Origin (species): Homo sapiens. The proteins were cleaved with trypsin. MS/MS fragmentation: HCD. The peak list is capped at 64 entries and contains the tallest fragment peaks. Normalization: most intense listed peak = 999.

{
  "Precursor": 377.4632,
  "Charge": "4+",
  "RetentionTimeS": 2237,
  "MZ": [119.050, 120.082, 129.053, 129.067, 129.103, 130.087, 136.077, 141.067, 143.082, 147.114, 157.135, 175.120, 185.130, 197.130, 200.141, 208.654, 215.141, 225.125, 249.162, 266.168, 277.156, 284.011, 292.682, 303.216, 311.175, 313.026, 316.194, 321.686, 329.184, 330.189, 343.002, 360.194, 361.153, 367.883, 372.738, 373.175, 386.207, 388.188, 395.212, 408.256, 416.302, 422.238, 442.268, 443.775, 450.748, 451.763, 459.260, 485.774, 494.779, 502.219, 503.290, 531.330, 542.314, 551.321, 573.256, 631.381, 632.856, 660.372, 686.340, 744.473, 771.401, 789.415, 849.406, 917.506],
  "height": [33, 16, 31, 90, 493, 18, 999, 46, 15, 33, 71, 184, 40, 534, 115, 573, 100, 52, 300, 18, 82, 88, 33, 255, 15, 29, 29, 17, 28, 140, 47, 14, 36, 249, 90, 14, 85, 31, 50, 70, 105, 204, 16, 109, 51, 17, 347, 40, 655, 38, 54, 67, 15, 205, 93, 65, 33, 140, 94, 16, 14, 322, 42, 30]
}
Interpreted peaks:
y1	175.120
y2	303.216
y3	416.302
y3²⁺	208.654
y4	531.330
y4²⁺	266.168
y5	660.372
y6	789.415
y6²⁺	395.212
y7	917.506
y7²⁺	459.260
y8²⁺	494.779
y8³⁺	330.189
y9²⁺	551.321
y9³⁺	367.883
y10²⁺	632.856
y10³⁺	422.238
y3-NH3²⁺	200.141
y5-H2O²⁺	321.686
y6-H2O	771.401
y6-H2O²⁺	386.207
y7-NH3²⁺	450.748
y8-H2O²⁺	485.774
y9-H2O²⁺	542.314
b2-H2O	225.125
b3-H2O	388.188
a2	215.141
LA-CO internal	157.135
LA internal	185.130
LY-CO internal	249.162
LY internal	277.156
AKE-H2O internal	311.175
AKE internal	329.184
LAKE internal	442.268
KEED internal	502.219
Y immonium	136.077
Proposed peptide: ELYLAKEEDLKR
How sure: 99%
PTMs: none
Theoretical neutral mass: 1505.8090 Da
Share of listed intensity explained: 72%
From protein: Rab GTPase-binding effector protein 1 (RABEP1, Q15276)
Neutral mass: 1505.824 Da
Residues the ladder does not order: E1-L2